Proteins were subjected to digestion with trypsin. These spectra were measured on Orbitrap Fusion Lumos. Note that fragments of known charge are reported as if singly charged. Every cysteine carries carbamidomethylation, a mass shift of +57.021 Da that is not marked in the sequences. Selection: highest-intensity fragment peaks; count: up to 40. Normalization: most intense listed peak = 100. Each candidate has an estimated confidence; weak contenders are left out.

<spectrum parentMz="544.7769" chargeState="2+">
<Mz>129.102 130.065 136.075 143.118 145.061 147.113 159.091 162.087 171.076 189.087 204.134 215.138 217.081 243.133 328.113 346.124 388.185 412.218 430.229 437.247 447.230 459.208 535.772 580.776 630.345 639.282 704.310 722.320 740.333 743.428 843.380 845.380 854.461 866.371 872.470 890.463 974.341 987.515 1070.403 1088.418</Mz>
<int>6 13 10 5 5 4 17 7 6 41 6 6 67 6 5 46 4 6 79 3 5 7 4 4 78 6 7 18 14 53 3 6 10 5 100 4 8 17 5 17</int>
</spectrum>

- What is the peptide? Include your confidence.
  SEELSLPEGK - 99%

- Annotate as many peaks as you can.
  * 147.113 = y_1
* 204.134 = y_2
* 430.229 = y_4
* 630.345 = y_6
* 743.428 = y_7
* 872.470 = y_8
* 217.081 = b_2
* 346.124 = b_3
* 459.208 = b_4
* 129.102 = y_1-H2O
* 412.218 = y_4-H2O
* 854.461 = y_8-H2O
* 328.113 = b_3-H2O
* 189.087 = a_2
* 535.772 = p-H2O²⁺
* 215.138 = int EL-CO
* 243.133 = int EL